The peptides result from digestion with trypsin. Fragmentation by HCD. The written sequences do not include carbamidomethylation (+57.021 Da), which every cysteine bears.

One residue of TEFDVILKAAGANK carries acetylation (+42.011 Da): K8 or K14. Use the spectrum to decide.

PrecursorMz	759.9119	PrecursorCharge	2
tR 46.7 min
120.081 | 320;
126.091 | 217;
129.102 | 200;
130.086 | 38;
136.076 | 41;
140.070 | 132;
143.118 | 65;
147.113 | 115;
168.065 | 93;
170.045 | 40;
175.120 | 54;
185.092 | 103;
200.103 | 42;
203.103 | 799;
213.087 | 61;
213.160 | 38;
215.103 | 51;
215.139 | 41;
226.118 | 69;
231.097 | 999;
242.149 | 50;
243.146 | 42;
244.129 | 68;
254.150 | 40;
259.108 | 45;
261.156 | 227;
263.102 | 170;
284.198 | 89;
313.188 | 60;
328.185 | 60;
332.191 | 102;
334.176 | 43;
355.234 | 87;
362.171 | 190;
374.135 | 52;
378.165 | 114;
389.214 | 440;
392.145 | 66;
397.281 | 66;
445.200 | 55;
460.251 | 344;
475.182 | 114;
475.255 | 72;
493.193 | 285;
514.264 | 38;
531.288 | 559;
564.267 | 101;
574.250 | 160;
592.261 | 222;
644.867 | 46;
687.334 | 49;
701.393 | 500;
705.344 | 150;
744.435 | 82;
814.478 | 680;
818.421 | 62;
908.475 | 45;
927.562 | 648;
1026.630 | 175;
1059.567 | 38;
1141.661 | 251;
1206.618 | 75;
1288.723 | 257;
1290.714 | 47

What is seen for y4 at 389.214, y5 at 460.251 and y6 at 531.288 fits K8 and does not fit K14. The modified residue is K8: TEFDVILK[Acetyl]AAGANK.

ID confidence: 0.90
Ion assignments: 120.081 (immonium F); 126.091 (immonium K(ac)-NH3); 129.102 (y1-H2O); 130.086 (y1-NH3); 143.118 (immonium K(ac)); 147.113 (y1); 200.103 (int(AAG)); 203.103 (a2); 213.087 (b2-H2O); 213.160 (int(VI)); 215.103 (int(DV)); 231.097 (b2); 242.149 (int(K[Acetyl]A)); 243.146 (y2-H2O); 244.129 (y2-NH3); 261.156 (y2); 263.102 (int(FD)); 284.198 (int(LK[Acetyl])); 313.188 (int(K[Acetyl]AA)); 328.185 (int(DVI)); 332.191 (y3); 355.234 (int(LK[Acetyl]A)); 362.171 (int(FDV)); 374.135 (int(EFD-H2O)); 378.165 (b3); 389.214 (y4); 392.145 (int(EFD)); 397.281 (int(ILK[Acetyl])); 460.251 (y5); 475.182 (b4-H2O); 475.255 (int(FDVI)); 493.193 (b4); 514.264 (y6-NH3); 531.288 (y6); 564.267 (a5); 574.250 (b5-H2O); 592.261 (b5); 644.867 (y12^2); 687.334 (b6-H2O); 701.393 (y7); 705.344 (b6); 814.478 (y8); 818.421 (b7); 927.562 (y9); 1026.630 (y10); 1059.567 (b9); 1141.661 (y11); 1288.723 (y12)